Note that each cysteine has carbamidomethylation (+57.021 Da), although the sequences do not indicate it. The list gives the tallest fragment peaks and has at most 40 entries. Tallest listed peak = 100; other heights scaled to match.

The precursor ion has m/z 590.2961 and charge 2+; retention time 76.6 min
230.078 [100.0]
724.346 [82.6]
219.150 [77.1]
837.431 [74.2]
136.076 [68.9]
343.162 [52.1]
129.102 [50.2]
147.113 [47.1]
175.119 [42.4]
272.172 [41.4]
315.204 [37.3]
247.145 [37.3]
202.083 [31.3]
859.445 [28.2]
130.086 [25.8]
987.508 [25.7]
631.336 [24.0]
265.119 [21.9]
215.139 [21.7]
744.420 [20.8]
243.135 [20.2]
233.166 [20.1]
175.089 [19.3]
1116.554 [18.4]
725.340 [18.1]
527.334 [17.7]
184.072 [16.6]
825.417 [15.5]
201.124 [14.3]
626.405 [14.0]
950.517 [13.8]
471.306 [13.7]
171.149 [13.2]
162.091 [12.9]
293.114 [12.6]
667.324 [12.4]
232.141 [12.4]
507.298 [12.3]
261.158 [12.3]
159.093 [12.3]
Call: NDILGCGGFVK
Est. probability: 99%
Modifications: only the fixed ones
Precursor error: +1.9 ppm
Cleavages seen: 6 of 10
Source protein: Nodal modulator 1 (A0A8R2LWA9)
Position in protein: 27-37
Species: Bombyx mori
Neutral mass: 1178.578 Da
Specificity: one end was not made by the enzyme
Order taken from the database: N1-D2, G7-V10
Fragment annotation: 147.113 = y1 | 507.298 = y5 | 667.324 = y6 | 724.346 = y7 | 837.431 = y8 | 950.517 = y9 | 230.078 = b2 | 343.162 = b3 | 129.102 = y1-H2O | 130.086 = y1-NH3 | 202.083 = a2

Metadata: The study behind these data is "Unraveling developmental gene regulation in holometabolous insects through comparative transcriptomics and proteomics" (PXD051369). Sample species: Bombyx mori. Conditions of this sample: material: whole animal; time: egg, freshly laid (white); stage: egg. Digestion: trypsin. Instrument: Orbitrap Exploris 480; fragmentation: HCD.